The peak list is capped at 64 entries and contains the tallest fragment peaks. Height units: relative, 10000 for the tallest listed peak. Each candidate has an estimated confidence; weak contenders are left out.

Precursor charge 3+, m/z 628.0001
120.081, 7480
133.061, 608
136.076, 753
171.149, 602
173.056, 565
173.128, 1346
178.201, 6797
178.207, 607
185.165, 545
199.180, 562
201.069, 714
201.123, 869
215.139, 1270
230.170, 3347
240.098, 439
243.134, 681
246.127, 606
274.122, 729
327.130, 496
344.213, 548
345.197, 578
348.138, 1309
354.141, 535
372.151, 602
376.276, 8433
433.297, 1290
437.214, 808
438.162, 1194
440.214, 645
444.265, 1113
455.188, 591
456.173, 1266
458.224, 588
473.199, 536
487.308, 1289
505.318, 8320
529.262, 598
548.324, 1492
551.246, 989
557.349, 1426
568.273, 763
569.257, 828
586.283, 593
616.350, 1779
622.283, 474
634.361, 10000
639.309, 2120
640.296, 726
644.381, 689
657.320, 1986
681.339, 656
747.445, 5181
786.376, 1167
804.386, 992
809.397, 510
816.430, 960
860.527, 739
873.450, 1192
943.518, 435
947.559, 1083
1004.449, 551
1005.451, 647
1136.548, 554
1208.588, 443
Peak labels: 376.276 y1 | 505.318 y2 | 634.361 y3 | 747.445 y4 | 860.527 y5 | 947.559 y6 | 372.151 b4 | 473.199 b5 | 586.283 b6 | 657.320 b7 | 804.386 b8 | 487.308 y2-18 | 616.350 y3-18 | 240.098 b3-17 | 354.141 b4-18 | 455.188 b5-18 | 456.173 b5-17 | 568.273 b6-18 | 569.257 b6-17 | 639.309 b7-18 | 640.296 b7-17 | 786.376 b8-18 | 1004.449 b10-18 | 173.128 int SL-28 | 201.123 int SL | 215.139 int TL | 243.134 int LE | 120.081 imm. F | 230.170 tag ion | 1005.451 b10-18 iso1
First choice: QGADTLAFMSLLEEK(tmt) [almost certain]
Mods: a TMT 6/10/11-plex tag on K15
Elemental formula: C80[13C]4H137N18[15N]O27S
Theoretical neutral mass: 1880.9757 Da
Bond coverage: 11 of 14
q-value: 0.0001
Source protein: Metaxin-1 (Mtx1, P47802)
Protein positions: 89-103
Species: Mus musculus
Observed mass: 1880.978 Da
Order not shown by the fragments: Q1-D4

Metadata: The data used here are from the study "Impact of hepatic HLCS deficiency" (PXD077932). Derived from Mus musculus. The digest was prepared with trypsin. For these measurements the instrument was Orbitrap Fusion Lumos and fragmentation was done by HCD.